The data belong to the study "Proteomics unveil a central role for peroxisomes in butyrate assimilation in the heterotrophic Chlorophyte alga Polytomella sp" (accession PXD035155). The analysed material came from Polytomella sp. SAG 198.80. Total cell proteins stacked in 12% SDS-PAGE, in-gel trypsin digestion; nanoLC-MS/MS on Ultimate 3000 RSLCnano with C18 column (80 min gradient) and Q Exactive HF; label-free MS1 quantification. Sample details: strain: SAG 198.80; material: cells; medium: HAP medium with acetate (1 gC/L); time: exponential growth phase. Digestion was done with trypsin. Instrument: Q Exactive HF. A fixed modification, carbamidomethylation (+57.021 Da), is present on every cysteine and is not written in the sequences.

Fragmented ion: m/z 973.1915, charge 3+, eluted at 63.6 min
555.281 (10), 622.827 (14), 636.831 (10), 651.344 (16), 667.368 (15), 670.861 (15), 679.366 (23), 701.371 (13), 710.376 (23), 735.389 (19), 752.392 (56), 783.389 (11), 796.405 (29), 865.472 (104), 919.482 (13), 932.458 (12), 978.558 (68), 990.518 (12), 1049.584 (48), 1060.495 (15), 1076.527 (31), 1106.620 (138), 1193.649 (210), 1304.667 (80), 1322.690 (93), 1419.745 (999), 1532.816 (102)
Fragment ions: y13 1419.745 | y11 1193.649 | y10 1106.620 | y7 865.472 | y14 1532.816 | y12 1322.690 | y23^2+ 1304.667 | y8 978.558 | y6 752.392 | y9 1049.584 | b7 796.405 | y13^2+ 710.376 | y5 651.344 | b6 667.368 | y13-H2O^2+ 701.371 | b11^2+ 636.831
Rank 1: VPLLEDESKNFLLPESGAILTYLAER
Confidence in the match: 0.99
Modified residues: none | Elemental formula: C133H213N31O42 | Mass error: +1.4 ppm | Intensity explained: 92% | Cleavages seen: 14 of 25 | From protein: GST N-terminal domain-containing protein (PPAR00522_LOCUS17437, A0A7S0VEM9) | Protein positions: 54-79 | Stretches of unproven order: V1-L3, L4-D6, S8-F11, Y22-R26